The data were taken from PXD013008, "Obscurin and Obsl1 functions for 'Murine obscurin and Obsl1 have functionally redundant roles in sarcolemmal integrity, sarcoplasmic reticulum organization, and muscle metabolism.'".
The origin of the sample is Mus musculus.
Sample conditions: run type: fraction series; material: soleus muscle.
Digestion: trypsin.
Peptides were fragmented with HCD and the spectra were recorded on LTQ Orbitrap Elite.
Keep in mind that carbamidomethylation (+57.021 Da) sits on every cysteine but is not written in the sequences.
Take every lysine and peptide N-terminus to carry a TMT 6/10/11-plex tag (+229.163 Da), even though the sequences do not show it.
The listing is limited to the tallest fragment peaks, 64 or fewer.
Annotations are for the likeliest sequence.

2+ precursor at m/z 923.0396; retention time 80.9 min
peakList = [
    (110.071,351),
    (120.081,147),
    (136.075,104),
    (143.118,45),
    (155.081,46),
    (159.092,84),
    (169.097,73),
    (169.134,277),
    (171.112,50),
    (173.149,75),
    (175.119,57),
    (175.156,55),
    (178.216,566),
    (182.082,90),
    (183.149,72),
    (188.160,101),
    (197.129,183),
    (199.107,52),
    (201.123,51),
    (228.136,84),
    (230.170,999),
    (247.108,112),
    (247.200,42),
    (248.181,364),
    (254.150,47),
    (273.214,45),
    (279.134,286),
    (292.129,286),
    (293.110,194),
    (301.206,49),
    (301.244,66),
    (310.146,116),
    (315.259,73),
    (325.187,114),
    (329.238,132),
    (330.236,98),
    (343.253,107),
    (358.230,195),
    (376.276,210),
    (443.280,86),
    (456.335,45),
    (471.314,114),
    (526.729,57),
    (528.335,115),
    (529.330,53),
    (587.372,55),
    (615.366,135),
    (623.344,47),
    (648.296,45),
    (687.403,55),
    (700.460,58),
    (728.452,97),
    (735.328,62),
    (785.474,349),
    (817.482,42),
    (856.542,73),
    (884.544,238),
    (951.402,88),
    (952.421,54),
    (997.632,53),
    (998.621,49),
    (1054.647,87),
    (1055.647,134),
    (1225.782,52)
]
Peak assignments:
- imm(Y), 136.075
- y1, 182.082
- intact tag, 230.170
- y2-H2O, 292.129
- int(PVQ), 325.187
- a1, 330.236
- b1, 358.230
- b2, 471.314
- b3, 528.335
- a4, 587.372
- b4, 615.366
- a5, 700.460
- b5, 728.452
- b6, 785.474
- a7, 856.542
- b7, 884.544
- b8, 997.632
- b9, 1054.647
Suggested sequence: QLGSLGVLGITAPVQY [almost certain]
Error: +2.0 ppm
Intensity explained: 39%
Bond coverage: 10 of 15
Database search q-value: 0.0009
Source protein: Isovaleryl-CoA dehydrogenase, mitochondrial (Ivd, Q9JHI5)
Position in protein: 84-99
Cleavage: one end was not made by the enzyme